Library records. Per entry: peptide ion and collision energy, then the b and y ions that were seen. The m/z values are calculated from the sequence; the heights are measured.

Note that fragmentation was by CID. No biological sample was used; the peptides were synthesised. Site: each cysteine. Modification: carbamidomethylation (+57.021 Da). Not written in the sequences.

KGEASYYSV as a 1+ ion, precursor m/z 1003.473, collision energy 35
315.166 (40) [b3]
368.182 (20) [y3]
386.203 (100) [b4]
473.235 (80) [b5]
618.277 (160) [y5]
636.299 (420) [b6]
689.314 (10) [y6]
799.362 (1000) [b7]
875.378 (100) [y8]
886.394 (570) [b8]

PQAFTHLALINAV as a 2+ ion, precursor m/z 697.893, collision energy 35
226.119 (30) [b2]
297.156 (30) [b3]
303.166 (160) [y3]
341.669 (30) [b6++]
398.211 (40) [b7++]
416.250 (80) [y4]
433.730 (80) [b8++]
444.224 (20) [b4]
476.285 (50) [y9++]
490.272 (210) [b9++]
529.334 (70) [y5]
545.272 (20) [b5]
546.814 (170) [b10++]
600.372 (40) [y6]
603.835 (650) [b11++]
639.354 (1000) [b12++]
649.367 (10) [y12++]
682.331 (50) [b6]
713.456 (10) [y7]
795.415 (140) [b7]
850.515 (30) [y8]
866.452 (280) [b8]
951.562 (40) [y9]
979.536 (360) [b9]
1092.620 (830) [b10]
1098.631 (30) [y10]
1169.668 (60) [y11]
1206.663 (20) [b11]

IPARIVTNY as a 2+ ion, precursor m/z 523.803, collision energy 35
182.081 (80) [y1]
211.144 (30) [b2]
282.181 (10) [b3]
296.124 (160) [y2]
397.172 (260) [y3]
433.266 (390) [b8++]
438.282 (50) [b4]
467.261 (1000) [y8++]
496.240 (40) [y4]
551.366 (80) [b5]
609.324 (10) [y5]
650.435 (600) [b6]
751.482 (260) [b7]
765.425 (20) [y6]
836.462 (140) [y7]
865.525 (170) [b8]
933.515 (160) [y8]

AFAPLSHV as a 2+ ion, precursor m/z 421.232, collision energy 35
219.113 (580) [b2]
276.661 (110) [y5++]
290.150 (550) [b3]
312.179 (250) [y6++]
342.177 (20) [y3]
362.692 (40) [b7++]
385.713 (30) [y7++]
455.261 (20) [y4]
500.287 (10) [b5]
552.314 (1000) [y5]
623.351 (840) [y6]
724.378 (20) [b7]

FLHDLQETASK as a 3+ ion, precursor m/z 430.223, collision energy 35
147.113 (30) [y1]
203.618 (40) [y4++]
234.145 (120) [y2]
257.126 (90) [b4++]
261.160 (40) [b2]
268.140 (20) [y5++]
305.182 (230) [y3]
313.668 (120) [b5++]
332.169 (70) [y6++]
377.698 (300) [b6++]
388.711 (80) [y7++]
398.219 (40) [b3]
406.230 (590) [y4]
442.219 (100) [b7++]
492.743 (120) [b8++]
513.246 (240) [b4]
514.754 (180) [y9++]
528.261 (30) [b9++]
535.272 (1000) [y5]
571.296 (160) [y10++]
626.330 (170) [b5]
663.331 (100) [y6]
754.388 (110) [b6]
883.431 (30) [b7]

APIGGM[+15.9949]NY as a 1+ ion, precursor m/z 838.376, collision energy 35
282.181 (80) [b3]
296.124 (90) [y2]
339.203 (60) [b4]
396.224 (120) [b5]
443.159 (190) [y3]
500.181 (120) [y4]
543.260 (660) [b6]
557.202 (440) [y5]
657.302 (1000) [b7]
670.286 (400) [y6]
767.339 (580) [y7]

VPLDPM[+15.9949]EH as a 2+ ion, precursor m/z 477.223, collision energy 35
156.077 (20) [y1]
197.128 (40) [b2]
265.107 (20) [y4++]
310.213 (20) [b3]
379.163 (20) [y6++]
425.239 (120) [b4]
427.689 (1000) [y7++]
529.208 (180) [y4]
644.234 (90) [y5]
757.319 (140) [y6]
798.370 (30) [b7]
854.371 (30) [y7]

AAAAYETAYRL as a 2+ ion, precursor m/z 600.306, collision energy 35
214.119 (20) [b3]
285.156 (30) [b4]
288.203 (60) [y2]
448.219 (60) [b5]
451.266 (90) [y3]
522.303 (70) [y4]
529.269 (40) [y9++]
534.759 (1000) [b10++]
564.788 (40) [y10++]
577.262 (90) [b6]
623.351 (90) [y5]
678.309 (30) [b7]
749.346 (60) [b8]
752.394 (100) [y6]
912.410 (50) [b9]
915.457 (110) [y7]
986.494 (40) [y8]
1057.531 (20) [y9]
1068.511 (20) [b10]

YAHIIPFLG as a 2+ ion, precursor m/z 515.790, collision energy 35
189.123 (40) [y2]
421.732 (110) [b7++]
433.245 (180) [y4]
434.258 (40) [y8++]
478.274 (1000) [b8++]
485.251 (20) [b4]
598.335 (200) [b5]
842.456 (160) [b7]

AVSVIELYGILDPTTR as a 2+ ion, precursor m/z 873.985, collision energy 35
474.267 (760) [y4]
589.294 (1000) [y5]
599.340 (20) [b6]
702.378 (330) [y6]
712.424 (70) [b7]
745.417 (10) [y13++]
815.462 (120) [y7]
932.509 (90) [b9]
1035.547 (200) [y9]
1045.593 (380) [b10]
1148.631 (40) [y10]
1158.677 (840) [b11]
1273.704 (360) [b12]
1277.674 (50) [y11]
1390.758 (20) [y12]
1471.804 (20) [b14]

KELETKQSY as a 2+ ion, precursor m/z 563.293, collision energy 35
182.081 (294) [y1]
250.639 (29) [b4++]
258.145 (88) [b2]
269.113 (529) [y2]
371.229 (265) [b3]
397.172 (177) [y3]
472.756 (647) [b8++]
500.271 (471) [b4]
525.267 (206) [y4]
601.319 (118) [b5]
626.314 (971) [y5]
729.414 (824) [b6]
755.357 (382) [y6]
857.473 (500) [b7]
868.441 (941) [y7]
944.505 (88) [b8]
997.484 (1000) [y8]

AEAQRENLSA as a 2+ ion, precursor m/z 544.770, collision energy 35
177.087 (190) [y2]
201.087 (90) [b2]
272.124 (30) [b3]
290.171 (40) [y3]
400.183 (70) [b4]
404.214 (20) [y4]
444.730 (130) [y8++]
456.730 (390) [b8++]
500.246 (1000) [b9++]
509.252 (30) [y9++]
533.257 (20) [y5]
556.284 (50) [b5]
685.326 (60) [b6]
689.358 (70) [y6]
799.369 (140) [b7]
817.416 (40) [y7]
888.453 (150) [y8]
912.453 (570) [b8]

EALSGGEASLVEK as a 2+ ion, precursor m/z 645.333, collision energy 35
201.087 (100) [b2]
276.155 (200) [y2]
314.171 (110) [b3]
375.224 (190) [y3]
401.203 (80) [b4]
458.225 (50) [b5]
488.308 (320) [y4]
515.246 (60) [b6]
545.293 (620) [y11++]
575.340 (400) [y5]
580.812 (30) [y12++]
646.377 (10) [y6]
715.326 (80) [b8]
775.420 (200) [y7]
802.358 (40) [b9]
832.441 (490) [y8]
889.463 (1000) [y9]
915.442 (50) [b10]
976.495 (970) [y10]
1014.510 (120) [b11]
1089.579 (140) [y11]
1143.553 (60) [b12]

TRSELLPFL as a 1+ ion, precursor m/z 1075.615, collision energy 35
345.188 (70) [b3]
376.223 (240) [y3]
474.231 (640) [b4]
489.307 (120) [y4]
587.315 (450) [b5]
700.399 (1000) [b6]
797.452 (70) [b7]
944.520 (650) [b8]
974.567 (110) [y8]